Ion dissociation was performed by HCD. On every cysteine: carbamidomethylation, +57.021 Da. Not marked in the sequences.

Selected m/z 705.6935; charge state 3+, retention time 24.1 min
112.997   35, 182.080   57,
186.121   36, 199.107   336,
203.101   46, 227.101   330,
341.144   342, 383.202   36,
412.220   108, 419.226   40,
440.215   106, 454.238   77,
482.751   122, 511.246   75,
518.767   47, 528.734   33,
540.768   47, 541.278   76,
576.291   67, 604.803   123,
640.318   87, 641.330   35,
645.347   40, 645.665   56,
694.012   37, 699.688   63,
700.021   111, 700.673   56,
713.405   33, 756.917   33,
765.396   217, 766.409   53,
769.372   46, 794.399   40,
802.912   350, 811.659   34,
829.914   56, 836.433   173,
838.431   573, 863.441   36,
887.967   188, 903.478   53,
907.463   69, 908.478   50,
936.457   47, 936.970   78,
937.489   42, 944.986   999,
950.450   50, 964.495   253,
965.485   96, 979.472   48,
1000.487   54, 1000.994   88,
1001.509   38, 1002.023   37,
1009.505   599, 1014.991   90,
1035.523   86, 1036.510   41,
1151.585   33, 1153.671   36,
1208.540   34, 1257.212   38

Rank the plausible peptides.
PENVAPRSGATAGAAGGRGKGAY
Match confidence: confident

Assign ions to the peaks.
944.986 -> y21++, 1009.505 -> y22++, 838.431 -> y19++, 802.912 -> y18++, 341.144 -> b3, 199.107 -> a2, 227.101 -> b2, 964.495 -> y11, 765.396 -> y8, 887.967 -> y20++, 836.433 -> y9, 604.803 -> b13++, 482.751 -> y11++, 700.021 -> prec-NH3+++, 412.220 -> a4, 440.215 -> b4, 1000.994 -> y22-NH3++, 640.318 -> b14++, 1035.523 -> y12, 454.238 -> y10++, 511.246 -> b5, 907.463 -> y10, 576.291 -> b12++, 699.688 -> prec-H2O+++, 182.080 -> y1, 829.914 -> y19-NH3++, 903.478 -> b20++, 540.768 -> b11++, 794.399 -> y18-NH3++, 186.121 -> internal GK, 383.202 -> y8++, 1151.585 -> b12

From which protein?
T-complex protein 1 subunit delta (CCT4, P50991), residues 2 to 24.